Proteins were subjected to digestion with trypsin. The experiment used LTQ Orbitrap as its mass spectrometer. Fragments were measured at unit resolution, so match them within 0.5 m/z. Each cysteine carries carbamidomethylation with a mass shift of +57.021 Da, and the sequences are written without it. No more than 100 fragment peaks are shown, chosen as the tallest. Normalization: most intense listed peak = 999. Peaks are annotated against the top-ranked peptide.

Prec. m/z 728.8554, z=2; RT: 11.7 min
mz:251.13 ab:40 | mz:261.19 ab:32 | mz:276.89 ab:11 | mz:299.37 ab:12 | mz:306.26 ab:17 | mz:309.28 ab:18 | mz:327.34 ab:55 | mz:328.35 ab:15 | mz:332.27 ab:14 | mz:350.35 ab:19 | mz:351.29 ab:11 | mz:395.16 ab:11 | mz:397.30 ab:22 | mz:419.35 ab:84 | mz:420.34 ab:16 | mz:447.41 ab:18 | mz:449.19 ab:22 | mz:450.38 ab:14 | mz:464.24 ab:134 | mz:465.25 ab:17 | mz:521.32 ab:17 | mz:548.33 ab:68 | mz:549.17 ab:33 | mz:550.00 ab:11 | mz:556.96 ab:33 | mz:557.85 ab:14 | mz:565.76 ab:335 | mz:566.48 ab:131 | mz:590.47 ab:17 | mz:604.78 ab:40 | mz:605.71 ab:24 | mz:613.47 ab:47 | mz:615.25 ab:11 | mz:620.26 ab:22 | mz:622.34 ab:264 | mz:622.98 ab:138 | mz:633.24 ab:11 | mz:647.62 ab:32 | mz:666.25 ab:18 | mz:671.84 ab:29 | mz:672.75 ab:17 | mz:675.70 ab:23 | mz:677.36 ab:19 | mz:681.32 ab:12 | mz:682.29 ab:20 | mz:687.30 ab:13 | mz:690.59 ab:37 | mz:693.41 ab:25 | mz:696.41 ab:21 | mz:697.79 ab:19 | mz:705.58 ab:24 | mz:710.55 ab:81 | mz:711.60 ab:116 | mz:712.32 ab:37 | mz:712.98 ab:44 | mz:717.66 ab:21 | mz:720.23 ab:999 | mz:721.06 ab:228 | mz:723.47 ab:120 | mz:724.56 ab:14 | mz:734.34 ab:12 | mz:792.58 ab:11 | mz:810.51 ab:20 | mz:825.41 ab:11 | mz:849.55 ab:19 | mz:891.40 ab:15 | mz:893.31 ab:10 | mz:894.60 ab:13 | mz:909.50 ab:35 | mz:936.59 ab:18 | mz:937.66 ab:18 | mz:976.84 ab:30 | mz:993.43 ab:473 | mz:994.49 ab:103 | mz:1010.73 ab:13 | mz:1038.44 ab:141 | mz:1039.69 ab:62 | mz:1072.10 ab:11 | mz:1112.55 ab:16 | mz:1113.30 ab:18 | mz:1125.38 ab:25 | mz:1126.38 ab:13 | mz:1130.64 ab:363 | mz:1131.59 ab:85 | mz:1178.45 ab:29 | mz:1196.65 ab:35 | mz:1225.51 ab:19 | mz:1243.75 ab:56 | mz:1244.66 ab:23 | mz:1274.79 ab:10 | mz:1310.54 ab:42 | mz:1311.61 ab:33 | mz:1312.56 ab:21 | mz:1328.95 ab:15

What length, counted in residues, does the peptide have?
The peptide has 14 residues.

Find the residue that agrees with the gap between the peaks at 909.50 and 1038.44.
The difference is 128.94, which corresponds to glutamate (E), residue mass 129.04.

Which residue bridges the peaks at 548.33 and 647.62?
The separation is 99.29, consistent with valine (V) at residue mass 99.07.

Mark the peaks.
{"y2 +NK": 261.19, "y4 +SA": 419.35, "y5 +E": 548.33, "y6 +V": 647.62, "y10": 993.43, "y11 +H": 1130.64, "y11^2": 565.76, "y12 +I": 1243.75, "y12^2": 622.34, "y13^2 +V": 671.84, "b3 +NVI": 327.34, "b4 +H": 464.24, "b7 +GSD": 723.47, "b8 +S": 810.51, "b9 +V": 909.50, "b10 +E": 1038.44, "b12 +SA": 1196.65, "b13 +N": 1310.54, "b7-H2O": 705.58, "precursor-H2O^2": 720.23, "y4 13C": 420.34, "b4 13C": 465.25, "y5 13C": 549.17, "b7 13C": 724.56, "y10 13C": 994.49, "y11 13C": 1131.59, "y12 13C": 1244.66, "b13 13C": 1311.61}

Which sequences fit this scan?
{"NVIHGSDSVESANK": "high"}

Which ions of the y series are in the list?
y2, y4, y5, y6, y10, y11, y12 and y13.